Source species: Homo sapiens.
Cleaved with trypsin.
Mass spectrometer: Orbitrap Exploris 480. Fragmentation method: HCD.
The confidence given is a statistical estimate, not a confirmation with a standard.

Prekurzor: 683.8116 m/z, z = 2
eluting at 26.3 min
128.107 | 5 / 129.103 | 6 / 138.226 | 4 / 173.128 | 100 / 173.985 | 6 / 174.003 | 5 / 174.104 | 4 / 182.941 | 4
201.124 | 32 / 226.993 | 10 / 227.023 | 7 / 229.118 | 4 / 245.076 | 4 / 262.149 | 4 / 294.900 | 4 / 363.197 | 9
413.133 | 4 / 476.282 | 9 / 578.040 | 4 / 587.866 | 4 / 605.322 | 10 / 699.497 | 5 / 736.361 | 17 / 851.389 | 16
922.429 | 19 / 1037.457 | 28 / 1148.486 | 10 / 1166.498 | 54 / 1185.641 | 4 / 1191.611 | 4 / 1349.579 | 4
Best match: TVEDADMELTSR - firm, 99%
Chemical formula: C54H91N15O24S | Theoretical neutral mass: 1365.6082 Da | Protein match: Anaphase-promoting complex subunit 5 (ANAPC5, Q9UJX4) | Taxon: Homo sapiens | Neutral mass: 1365.609 Da
Peak assignments: a2 = 173.13 | b2 = 201.12 | internal-VE = 229.12 | internal-ED = 245.08 | y2 = 262.15 | y3 = 363.20 | y4 = 476.28 | y5 = 605.32 | y6 = 736.36 | y7 = 851.39 | y8 = 922.43 | y9 = 1037.46 | y10-H2O = 1148.49 | y10 = 1166.50